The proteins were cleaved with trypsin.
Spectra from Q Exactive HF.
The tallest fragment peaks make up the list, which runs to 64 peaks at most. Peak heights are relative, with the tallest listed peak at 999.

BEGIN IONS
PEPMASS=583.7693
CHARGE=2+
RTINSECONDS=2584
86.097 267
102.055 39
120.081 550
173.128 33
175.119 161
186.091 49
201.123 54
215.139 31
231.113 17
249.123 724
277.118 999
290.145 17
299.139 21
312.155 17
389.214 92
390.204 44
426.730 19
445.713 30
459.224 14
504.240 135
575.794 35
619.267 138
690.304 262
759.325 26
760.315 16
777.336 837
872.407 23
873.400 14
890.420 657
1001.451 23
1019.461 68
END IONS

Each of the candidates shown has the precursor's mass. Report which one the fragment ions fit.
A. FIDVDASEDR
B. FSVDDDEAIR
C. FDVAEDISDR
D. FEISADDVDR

The answer is D. Matched b and y ions stand at 3 for A, 2 for B, 3 for C and 12 for D.

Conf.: secure
Fragment assignments:
  86.097 imm(L/I)
  102.055 imm(E)
  120.081 imm(F)
  173.128 int(IS-CO)
  175.119 y1+
  201.123 int(IS)
  249.123 a2+
  277.118 b2+
  290.145 y2+
  389.214 y3+
  390.204 b3+
  445.713 y8++
  459.224 b4-H2O+
  504.240 y4+
  619.267 y5+
  690.304 y6+
  759.325 y7-H2O+
  760.315 b7-H2O+
  777.336 y7+
  872.407 y8-H2O+
  873.400 y8-NH3+
  890.420 y8+
  1001.451 y9-H2O+
  1019.461 y9+